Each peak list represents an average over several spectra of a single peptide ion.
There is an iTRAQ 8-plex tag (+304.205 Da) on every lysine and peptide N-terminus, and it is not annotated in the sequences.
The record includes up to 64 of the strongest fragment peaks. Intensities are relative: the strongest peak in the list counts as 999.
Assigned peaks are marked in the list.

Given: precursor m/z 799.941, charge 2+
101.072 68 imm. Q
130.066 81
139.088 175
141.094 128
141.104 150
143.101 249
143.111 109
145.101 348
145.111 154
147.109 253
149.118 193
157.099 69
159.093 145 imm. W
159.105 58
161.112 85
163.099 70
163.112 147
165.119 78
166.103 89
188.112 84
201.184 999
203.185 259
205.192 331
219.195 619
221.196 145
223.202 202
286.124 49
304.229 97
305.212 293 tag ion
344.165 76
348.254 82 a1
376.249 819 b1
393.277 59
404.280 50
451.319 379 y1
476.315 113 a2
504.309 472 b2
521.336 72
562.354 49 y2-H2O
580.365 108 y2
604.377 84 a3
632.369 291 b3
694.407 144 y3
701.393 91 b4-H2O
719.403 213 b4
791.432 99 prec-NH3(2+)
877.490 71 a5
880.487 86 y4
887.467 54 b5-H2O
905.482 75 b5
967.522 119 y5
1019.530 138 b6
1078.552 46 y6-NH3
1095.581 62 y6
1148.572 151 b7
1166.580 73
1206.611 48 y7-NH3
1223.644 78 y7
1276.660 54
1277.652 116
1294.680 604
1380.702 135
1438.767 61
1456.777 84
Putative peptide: AQQSWNEK
Confidence: almost certain, 99%
Mods: only the fixed ones
Formula: C56[13C]14H111N19[15N]2O21
Explained intensity: 40%
Cleavages seen: 7 of 7
Protein match: Transketolase 2 (tktB, P33570)
Protein positions: 302-309
Order not fixed by the main ion series: none

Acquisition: Source species: Escherichia coli. Precursor fragmentation: HCD.